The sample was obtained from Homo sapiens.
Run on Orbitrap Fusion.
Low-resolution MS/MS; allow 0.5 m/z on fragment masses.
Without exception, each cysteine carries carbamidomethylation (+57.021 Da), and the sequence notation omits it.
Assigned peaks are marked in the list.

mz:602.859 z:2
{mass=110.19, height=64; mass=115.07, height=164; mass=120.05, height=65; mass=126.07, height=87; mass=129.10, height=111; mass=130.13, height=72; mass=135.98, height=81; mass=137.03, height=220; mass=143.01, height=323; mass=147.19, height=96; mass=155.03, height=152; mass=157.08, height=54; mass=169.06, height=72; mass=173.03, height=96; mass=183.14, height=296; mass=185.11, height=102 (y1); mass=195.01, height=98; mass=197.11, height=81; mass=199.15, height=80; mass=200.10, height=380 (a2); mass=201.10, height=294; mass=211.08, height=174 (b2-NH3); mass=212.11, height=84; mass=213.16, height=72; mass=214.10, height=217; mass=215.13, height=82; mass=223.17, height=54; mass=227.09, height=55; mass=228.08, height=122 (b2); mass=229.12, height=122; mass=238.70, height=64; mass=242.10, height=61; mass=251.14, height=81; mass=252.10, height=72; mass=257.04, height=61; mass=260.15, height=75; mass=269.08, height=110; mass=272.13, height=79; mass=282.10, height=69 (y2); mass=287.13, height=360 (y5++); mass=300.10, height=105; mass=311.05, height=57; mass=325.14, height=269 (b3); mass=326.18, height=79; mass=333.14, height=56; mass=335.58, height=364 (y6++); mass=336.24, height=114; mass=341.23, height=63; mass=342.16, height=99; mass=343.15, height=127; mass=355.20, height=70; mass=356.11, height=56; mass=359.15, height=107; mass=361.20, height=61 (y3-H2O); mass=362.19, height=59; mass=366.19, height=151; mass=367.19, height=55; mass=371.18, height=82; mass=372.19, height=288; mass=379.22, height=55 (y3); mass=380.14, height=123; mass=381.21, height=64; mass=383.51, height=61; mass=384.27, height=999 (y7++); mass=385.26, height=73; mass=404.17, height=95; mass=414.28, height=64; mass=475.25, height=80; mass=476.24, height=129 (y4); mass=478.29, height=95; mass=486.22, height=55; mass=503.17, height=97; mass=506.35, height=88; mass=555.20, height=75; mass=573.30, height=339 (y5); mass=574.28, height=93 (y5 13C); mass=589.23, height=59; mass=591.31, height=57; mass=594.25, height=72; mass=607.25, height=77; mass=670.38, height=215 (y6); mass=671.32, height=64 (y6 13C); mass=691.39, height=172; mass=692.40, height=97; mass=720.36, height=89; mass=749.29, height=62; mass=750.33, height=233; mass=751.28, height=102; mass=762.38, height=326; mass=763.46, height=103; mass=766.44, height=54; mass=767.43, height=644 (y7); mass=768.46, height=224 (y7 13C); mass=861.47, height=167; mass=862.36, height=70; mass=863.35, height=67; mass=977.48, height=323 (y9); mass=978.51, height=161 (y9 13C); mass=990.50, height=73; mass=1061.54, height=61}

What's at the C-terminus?
Arginine (R).

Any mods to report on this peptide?
Yes, report a heavy SILAC label on R11.

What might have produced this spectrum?
1) NLPLPPPPPPR(+10) | 0.99